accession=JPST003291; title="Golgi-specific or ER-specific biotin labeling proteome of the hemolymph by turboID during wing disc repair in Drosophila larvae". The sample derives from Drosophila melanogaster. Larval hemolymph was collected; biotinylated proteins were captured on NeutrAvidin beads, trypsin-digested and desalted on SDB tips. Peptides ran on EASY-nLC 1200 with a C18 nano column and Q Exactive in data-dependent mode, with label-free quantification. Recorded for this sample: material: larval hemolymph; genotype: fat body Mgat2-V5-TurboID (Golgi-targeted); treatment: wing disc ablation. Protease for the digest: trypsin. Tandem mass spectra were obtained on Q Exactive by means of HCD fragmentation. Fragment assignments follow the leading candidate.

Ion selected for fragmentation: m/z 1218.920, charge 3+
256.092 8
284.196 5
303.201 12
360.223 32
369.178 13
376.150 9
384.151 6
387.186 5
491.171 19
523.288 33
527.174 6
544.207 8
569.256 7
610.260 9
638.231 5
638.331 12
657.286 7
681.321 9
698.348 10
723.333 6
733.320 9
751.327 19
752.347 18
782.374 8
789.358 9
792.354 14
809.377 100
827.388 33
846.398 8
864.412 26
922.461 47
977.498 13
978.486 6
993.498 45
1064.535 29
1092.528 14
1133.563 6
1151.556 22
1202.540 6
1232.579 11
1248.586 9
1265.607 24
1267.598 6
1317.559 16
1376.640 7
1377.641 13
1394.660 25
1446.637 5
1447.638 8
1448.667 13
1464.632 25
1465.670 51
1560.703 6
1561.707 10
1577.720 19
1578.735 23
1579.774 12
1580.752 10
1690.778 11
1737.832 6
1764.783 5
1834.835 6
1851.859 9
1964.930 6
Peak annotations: b3 (284.196) | y3 (303.201) | y4 (360.223) | internal-PYD (376.150) | internal-IDGT (387.186) | y5 (523.288) | b8-NH3 (681.321) | b8 (698.348) | internal-PYDDFL (751.327) | y7 (752.347) | y8-NH3 (792.354) | y8 (809.377) | b9 (827.388) | y9 (922.461) | y10 (993.498) | y11 (1064.535) | y12-H2O (1133.563) | y12 (1151.556) | b12 (1202.540) | y13-NH3 (1248.586) | y13 (1265.607) | b13 (1317.559) | y14-H2O (1376.640) | y14-NH3 (1377.641) | y14 (1394.660) | b14-H2O (1446.637) | b14-H2O isotope (1447.638) | y15-NH3 (1448.667) | b14 (1464.632) | y15 (1465.670) | b15-NH3 (1560.703) | b15-NH3 isotope (1561.707) | b15 (1577.720) | b15 isotope (1578.735) | b16 (1690.778) | y19-NH3 (1834.835) | y19 (1851.859) | y20 (1964.930)
Possible identities:
1. GLLGN[Deamidated]GNAEPYDDFLLIDGTLAENSAALGNDYGVGK | 0.85
2. GLLGNGN[Deamidated]AEPYDDFLLIDGTLAENSAALGNDYGVGK | 0.05
Mods: deamidation on N5 | Theoretical neutral mass: 3653.7373 Da | Bond coverage: 21 of 35 | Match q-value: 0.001 | Protein: Apolipophorins (apolpp, Q9V496) | Position in protein: 2913-2948 | Protein's organism: Drosophila melanogaster | Order not fixed by the main ion series: G1-L3, G4-A8, P10-D12, D18-L21, N30-D31, V34-K36